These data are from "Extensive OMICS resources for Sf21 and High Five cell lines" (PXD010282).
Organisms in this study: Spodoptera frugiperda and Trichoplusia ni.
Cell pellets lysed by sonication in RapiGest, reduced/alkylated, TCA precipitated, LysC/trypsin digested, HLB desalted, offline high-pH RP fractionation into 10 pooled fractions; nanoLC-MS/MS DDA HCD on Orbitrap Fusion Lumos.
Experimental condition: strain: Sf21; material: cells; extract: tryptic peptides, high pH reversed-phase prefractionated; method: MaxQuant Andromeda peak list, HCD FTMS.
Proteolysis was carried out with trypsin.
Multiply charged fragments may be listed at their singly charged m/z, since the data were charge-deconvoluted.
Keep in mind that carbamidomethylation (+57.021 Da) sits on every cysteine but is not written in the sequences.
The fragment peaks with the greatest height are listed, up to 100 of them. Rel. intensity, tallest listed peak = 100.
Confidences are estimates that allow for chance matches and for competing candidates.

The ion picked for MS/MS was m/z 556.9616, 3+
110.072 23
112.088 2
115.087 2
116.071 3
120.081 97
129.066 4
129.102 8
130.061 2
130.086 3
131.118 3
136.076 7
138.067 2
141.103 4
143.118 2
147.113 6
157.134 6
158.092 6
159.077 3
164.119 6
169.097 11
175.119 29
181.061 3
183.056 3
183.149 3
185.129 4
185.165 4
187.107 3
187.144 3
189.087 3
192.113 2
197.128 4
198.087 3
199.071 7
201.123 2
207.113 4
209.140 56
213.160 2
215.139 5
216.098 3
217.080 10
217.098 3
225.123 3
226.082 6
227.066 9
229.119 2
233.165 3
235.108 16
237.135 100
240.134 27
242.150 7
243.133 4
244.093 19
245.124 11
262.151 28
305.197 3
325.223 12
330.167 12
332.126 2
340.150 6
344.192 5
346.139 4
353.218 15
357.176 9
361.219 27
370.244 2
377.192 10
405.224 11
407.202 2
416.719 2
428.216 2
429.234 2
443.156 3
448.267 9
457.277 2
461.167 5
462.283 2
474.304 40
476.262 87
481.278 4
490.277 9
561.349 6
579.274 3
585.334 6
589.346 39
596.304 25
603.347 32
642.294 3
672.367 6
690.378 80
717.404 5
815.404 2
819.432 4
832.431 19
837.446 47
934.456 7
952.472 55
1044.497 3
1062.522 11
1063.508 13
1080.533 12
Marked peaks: 175.119: y1; 262.151: y2; 361.219: y3; 474.304: y4; 603.347: y5; 690.378: y6; 837.446: y7; 952.472: y8; 1080.533: y9; 237.135: b2; 405.224: b4; 476.262: b5; 589.346: b6; 717.404: b7; 832.431: b8; 416.719: b8^2; 158.092: y1-NH3; 245.124: y2-NH3; 344.192: y3-NH3; 457.277: y4-NH3; 585.334: y5-H2O; 672.367: y6-H2O; 819.432: y7-H2O; 934.456: y8-H2O; 1062.522: y9-H2O; 1063.508: y9-NH3; 815.404: b8-NH3; 209.140: a2; 448.267: a5; 561.349: a6; 141.103: internal-PA-CO; 157.134: internal-AL-CO; 169.097: internal-PA; 185.129: internal-AL; 185.165: internal-LV-CO; 187.107: internal-VS; 189.087: internal-SE-CO; 197.128: internal-VP; 199.071: internal-SE-H2O; 207.113: internal-FS-CO; 213.160: internal-LV; 215.139: internal-EL-CO; 216.098: internal-QD-CO; 217.080: internal-SE; 217.098: internal-FS-H2O; 225.123: internal-EL-H2O; 235.108: internal-FS; 240.134: internal-PAA; 242.150: internal-LQ; 243.133: internal-EL; 244.093: internal-QD; 330.167: internal-SEL; 353.218: internal-PAAL; 357.176: internal-LQD; 428.216: internal-ALQD; 429.234: internal-SELV; 481.278: internal-PAALQ; 596.304: internal-PAALQD; 110.072: immonium H; 112.088: immonium R-NH3; 120.081: immonium F
Best candidate: HVPAALQDFSELVSR - very high, 99%
Modifications: none | Molecular formula: C74H117N21O23 | Mass error: -0.1 ppm | Cleavages seen: 12 of 14 | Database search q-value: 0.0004 | Order taken from the database: H1-V2, P3-A4